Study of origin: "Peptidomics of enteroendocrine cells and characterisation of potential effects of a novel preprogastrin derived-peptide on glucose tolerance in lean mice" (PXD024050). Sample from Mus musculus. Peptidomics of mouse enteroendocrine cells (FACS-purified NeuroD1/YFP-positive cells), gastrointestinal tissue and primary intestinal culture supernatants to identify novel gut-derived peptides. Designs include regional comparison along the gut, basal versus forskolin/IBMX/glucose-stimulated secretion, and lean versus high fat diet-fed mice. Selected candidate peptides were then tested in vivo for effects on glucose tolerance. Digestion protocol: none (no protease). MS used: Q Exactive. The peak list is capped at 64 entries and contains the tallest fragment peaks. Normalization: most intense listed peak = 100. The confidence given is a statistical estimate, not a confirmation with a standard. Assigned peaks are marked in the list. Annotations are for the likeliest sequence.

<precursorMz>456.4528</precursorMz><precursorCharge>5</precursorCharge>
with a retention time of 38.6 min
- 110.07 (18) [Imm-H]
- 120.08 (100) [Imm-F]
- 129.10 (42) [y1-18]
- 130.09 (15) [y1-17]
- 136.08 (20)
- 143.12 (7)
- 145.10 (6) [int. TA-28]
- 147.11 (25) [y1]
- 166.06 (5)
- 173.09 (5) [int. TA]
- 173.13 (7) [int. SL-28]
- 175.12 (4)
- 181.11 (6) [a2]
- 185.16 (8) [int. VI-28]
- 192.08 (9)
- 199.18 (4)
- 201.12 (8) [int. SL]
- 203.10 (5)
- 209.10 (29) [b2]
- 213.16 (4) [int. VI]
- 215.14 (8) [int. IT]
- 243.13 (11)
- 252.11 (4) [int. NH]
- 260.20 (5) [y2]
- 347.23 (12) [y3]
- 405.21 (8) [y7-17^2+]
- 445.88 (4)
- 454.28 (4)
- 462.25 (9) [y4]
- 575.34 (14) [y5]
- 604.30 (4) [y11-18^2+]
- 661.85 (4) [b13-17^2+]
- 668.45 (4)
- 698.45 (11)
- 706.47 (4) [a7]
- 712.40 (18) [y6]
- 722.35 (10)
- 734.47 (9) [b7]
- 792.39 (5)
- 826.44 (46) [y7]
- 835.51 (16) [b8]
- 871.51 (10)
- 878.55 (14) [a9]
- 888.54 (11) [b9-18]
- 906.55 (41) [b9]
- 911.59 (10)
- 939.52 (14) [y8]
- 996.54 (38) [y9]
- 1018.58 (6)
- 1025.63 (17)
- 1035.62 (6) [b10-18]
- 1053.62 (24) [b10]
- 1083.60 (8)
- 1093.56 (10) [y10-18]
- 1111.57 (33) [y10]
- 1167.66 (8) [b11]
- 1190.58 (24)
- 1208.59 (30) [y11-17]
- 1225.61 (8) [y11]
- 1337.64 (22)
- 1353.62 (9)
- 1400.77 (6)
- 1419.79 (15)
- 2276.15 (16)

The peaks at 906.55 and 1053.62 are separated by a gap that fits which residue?
The distance between the peaks is 147.07, which fits the residue mass of phenylalanine (F), 147.07.

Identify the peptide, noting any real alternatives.
AHGKKVITAFNDGLNHLDSLK
Confidence in the match: almost certain

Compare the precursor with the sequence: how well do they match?
The mass error is +2.0 ppm, as the calculated m/z is 456.4519.

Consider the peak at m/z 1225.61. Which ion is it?
The ion observed at m/z 1225.61 is y11. It represents the last 11 residues (NDGLNHLDSLK), charge 1+.

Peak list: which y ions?
y1, y2, y3, y4, y5, y6, y7, y8, y9, y10 and y11.